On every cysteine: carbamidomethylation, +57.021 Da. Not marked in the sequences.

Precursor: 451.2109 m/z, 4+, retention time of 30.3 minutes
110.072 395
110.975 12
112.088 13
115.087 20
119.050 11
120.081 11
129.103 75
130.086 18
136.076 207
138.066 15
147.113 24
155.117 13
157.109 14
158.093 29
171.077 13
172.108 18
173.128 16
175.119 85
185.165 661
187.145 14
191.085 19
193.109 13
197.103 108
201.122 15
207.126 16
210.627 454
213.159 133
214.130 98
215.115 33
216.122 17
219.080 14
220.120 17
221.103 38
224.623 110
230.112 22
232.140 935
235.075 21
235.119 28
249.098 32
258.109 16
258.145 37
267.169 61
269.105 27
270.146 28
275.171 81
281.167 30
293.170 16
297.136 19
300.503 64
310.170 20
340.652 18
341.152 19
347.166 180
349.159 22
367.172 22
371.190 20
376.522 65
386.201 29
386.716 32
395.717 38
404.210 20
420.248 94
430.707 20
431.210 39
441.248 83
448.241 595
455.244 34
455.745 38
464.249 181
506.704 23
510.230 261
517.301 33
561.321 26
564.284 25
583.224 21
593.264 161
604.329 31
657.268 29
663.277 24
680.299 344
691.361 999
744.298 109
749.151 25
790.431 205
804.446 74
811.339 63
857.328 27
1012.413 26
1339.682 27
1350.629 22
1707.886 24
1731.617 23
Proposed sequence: GRPHLTQHMSM(ox)YDGR (near certain)
Modifications: oxidation on M11; Formula: C74H116N26O23S2; Error: -0.2 ppm; Bonds covered: 11 of 14; Source protein: Zinc finger protein 317 (ZNF317, Q96PQ6); Location: 205-219; Taxon: Homo sapiens; Observed mass: 1800.814 Da; Stretches of unproven order: G1-R2, P3-H4, T6-Q7
Ion assignments: 175.119: y1, 232.140: y2, 347.166: y3, 510.230: y4, 657.268: y5, 744.298: y6, 506.704: y8(2+), 214.130: b2, 448.241: b4, 224.623: b4(2+), 561.321: b5, 281.167: b5(2+), 790.431: b7, 395.717: b7(2+), 464.249: b8(2+), 157.109: y1-18, 158.093: y1-17, 215.115: y2-17, 593.264: y5-64, 680.299: y6-64, 811.339: y7-64, 857.328: y7-18, 197.103: b2-17, 293.170: b3-18, 431.210: b4-17, 386.716: b7-18(2+), 455.244: b8-18(2+), 564.284: b10-18(2+), 420.248: a4, 191.085: internal-MS-28, 207.126: internal-PH-28, 219.080: internal-MS, 230.112: internal-TQ, 235.075: internal-SM(ox), 235.119: internal-PH, 269.105: internal-HM, 349.159: internal-TQH-18, 367.172: internal-TQH, 110.072: imm(H), 112.088: imm(R-17), 136.076: imm(Y), 455.745: b8-18(2+) isotope

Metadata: Source species: Homo sapiens. The peptides come from proteins digested with trypsin. Precursor fragmentation: HCD.